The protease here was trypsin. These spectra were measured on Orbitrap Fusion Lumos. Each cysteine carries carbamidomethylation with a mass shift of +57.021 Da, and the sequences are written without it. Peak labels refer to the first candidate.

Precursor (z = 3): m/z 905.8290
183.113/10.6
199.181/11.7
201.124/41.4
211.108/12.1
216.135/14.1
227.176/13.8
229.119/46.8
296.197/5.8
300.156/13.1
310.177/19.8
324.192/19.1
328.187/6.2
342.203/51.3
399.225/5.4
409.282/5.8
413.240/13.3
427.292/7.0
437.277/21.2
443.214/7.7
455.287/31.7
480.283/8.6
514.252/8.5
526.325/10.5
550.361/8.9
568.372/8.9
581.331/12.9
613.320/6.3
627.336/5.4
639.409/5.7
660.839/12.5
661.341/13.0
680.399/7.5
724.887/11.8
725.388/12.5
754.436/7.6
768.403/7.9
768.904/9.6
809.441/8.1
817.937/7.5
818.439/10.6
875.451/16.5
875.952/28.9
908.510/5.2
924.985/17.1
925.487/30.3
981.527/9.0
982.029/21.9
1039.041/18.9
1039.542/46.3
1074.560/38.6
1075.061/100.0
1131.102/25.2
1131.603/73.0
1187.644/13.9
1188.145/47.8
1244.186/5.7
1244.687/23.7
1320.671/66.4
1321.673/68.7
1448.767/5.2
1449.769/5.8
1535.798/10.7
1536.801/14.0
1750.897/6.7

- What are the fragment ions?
  310.177 y2, 480.283 y4, 581.331 y5, 680.399 y6, 809.441 y7, 908.510 y8, 1320.671 y12, 660.839 y12++, 1448.767 y13, 724.887 y13++, 1535.798 y14, 768.403 y14++, 817.937 y15++, 875.451 y16++, 924.985 y17++, 981.527 y18++, 1039.041 y19++, 1074.560 y20++, 1131.102 y21++, 1187.644 y22++, 1244.186 y23++, 229.119 b2, 342.203 b3, 455.287 b4, 568.372 b5, 639.409 b6, 754.436 b7, 211.108 b2-H2O, 324.192 b3-H2O, 437.277 b4-H2O, 550.361 b5-H2O, 201.124 a2, 427.292 a4, 199.181 internal IL-CO, 216.135 internal SK, 227.176 internal IL, 300.156 internal LAD, 328.187 internal DLV, 399.225 internal ADLV, 413.240 internal LLAD, 443.214 internal DLVD, 661.341 y12++ isotope, 725.388 y13++ isotope, 768.904 y14++ isotope, 818.439 y15++ isotope, 875.952 y16++ isotope, 925.487 y17++ isotope, 1039.542 y19++ isotope, 1321.673 y12 isotope, 1449.769 y13 isotope, 1536.801 y14 isotope

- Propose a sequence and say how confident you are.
  EVILLADLVDVSKPGEEVEVTGIYK (confidence 0.99)

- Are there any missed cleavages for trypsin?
  No missed cleavages.

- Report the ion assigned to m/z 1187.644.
  It is y22++ at m/z 1187.644: the last 22 residues (LLADLVDVSKPGEEVEVTGIYK), charge 2+.